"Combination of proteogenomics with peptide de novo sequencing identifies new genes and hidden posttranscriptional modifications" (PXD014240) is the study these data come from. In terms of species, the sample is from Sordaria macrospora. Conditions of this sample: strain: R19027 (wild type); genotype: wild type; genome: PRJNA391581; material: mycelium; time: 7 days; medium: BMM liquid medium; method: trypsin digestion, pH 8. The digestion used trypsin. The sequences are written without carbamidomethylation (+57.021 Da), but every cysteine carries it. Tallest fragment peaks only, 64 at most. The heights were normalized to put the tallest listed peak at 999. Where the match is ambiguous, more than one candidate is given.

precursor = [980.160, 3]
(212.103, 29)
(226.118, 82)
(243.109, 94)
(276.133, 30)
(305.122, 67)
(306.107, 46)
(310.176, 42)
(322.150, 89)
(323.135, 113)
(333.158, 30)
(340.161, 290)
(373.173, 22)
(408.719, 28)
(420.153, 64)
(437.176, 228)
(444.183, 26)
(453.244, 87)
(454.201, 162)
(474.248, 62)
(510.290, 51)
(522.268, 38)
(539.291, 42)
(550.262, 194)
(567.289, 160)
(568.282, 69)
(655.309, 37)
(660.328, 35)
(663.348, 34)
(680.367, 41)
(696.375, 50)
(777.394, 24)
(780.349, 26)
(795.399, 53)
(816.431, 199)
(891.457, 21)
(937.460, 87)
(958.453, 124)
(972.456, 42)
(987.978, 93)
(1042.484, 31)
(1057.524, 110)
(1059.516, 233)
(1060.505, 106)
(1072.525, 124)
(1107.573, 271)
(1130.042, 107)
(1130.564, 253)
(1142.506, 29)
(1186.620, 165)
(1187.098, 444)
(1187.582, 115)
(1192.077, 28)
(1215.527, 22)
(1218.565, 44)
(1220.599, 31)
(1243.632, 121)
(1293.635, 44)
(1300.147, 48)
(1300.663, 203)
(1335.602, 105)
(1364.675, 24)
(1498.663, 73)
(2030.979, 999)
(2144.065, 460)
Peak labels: y4 (474.248) | y5 (660.328) | y6 (816.431) | y6++ (408.719) | y9 (1059.516) | y19 (2030.979) | y20 (2144.065) | y20++ (1072.525) | y21++ (1130.042) | y24++ (1300.147) | b2 (212.103) | b3 (340.161) | b4 (454.201) | b5 (567.289) | b6 (680.367) | b7 (795.399) | y9-NH3 (1042.484) | b3-H2O (322.150) | b3-NH3 (323.135) | b4-NH3 (437.176) | b5-NH3 (550.262) | b6-NH3 (663.348) | b7-H2O (777.394) | b8-NH3 (891.457) | a5 (539.291) | internal PQ (226.118) | internal QN (243.109) | internal PQNI (453.244)
Assignment: NPQNILDIGTGTGIWAIDAGDRWPMAR
Confidence: good, 90%
Modifications: none | Chemical formula: C129H200N38O39S | Calculated monoisotopic mass: 2937.4556 Da | Matched intensity: 57% | Bond coverage: 11 of 26 | Protein's organism: Sordaria macrospora | Neutral mass: 2937.458 Da | Residues whose order the peaks leave open: N1-P2, G9-D18, A19-D21, P24-R27